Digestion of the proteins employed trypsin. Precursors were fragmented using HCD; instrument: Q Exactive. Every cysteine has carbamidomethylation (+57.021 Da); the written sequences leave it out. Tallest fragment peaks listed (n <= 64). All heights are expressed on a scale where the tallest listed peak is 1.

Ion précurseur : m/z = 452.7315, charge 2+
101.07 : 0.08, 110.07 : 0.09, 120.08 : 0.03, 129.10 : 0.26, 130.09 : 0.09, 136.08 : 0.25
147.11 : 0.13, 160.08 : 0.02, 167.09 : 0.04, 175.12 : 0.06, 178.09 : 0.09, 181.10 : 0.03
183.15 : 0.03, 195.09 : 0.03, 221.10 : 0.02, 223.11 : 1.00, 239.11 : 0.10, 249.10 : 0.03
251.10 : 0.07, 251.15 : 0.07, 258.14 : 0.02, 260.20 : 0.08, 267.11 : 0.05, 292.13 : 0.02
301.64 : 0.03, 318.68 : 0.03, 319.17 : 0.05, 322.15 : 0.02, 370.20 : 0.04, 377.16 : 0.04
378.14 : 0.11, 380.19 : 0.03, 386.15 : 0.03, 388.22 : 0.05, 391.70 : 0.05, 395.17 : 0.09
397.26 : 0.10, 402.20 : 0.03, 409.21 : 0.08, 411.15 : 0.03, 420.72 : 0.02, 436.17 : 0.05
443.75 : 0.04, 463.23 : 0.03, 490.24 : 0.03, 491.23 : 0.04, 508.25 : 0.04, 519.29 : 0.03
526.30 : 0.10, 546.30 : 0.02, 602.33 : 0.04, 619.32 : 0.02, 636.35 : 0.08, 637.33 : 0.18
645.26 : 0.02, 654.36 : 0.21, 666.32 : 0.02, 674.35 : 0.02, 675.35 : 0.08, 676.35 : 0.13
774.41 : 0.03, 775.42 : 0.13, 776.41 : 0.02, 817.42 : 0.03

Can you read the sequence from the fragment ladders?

The precursor, m/z 452.7315 with charge state 2+, has neutral mass 903.448 Da.

Reading from the C-terminal end, the y series starts at water plus a proton (19.018):
y1 147.11: +128.09 = K
y2 260.20: +113.09 = L/I
y3 397.26: +137.06 = H
y4 526.30: +129.04 = E
y5 654.36: +128.06 = Q
y6 817.42: +163.06 = Y
Mass difference, last y ion to MH+: 87.04 = S

b ions read from the N-terminal end; the starting point is a proton (1.007):
b2 251.10: +250.09 = maybe S + Y; order not shown
b(n) 645.26: +394.16 = residues not identified by this step
Delta (MH+ - H2O - last b): 241.19 = maybe K + L/I; order not shown

Assigned peptide SYQEHLK, theoretical mass 903.445 Da. Telling L from I takes more than these masses.

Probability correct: 99%
Peak annotations:
* 101.07 = Imm-Q
* 110.07 = Imm-H
* 129.10 = y1-H2O+
* 130.09 = y1-NH3+
* 136.08 = Imm-Y
* 147.11 = y1+
* 223.11 = a2+
* 239.11 = int. EH-CO
* 249.10 = int. EH-H2O
* 251.10 = b2+
* 251.15 = int. HL
* 260.20 = y2+
* 267.11 = int. EH
* 292.13 = int. YQ
* 318.68 = y5-H2O++
* 319.17 = y5-NH3++
* 377.16 = int. QEH-H2O
* 380.19 = int. EHL
* 395.17 = int. QEH
* 397.26 = y3+
* 409.21 = y6++
* 508.25 = int. QEHL
* 526.30 = y4+
* 636.35 = y5-H2O+
* 637.33 = y5-NH3+
* 645.26 = b5+
* 654.36 = y5+
* 817.42 = y6+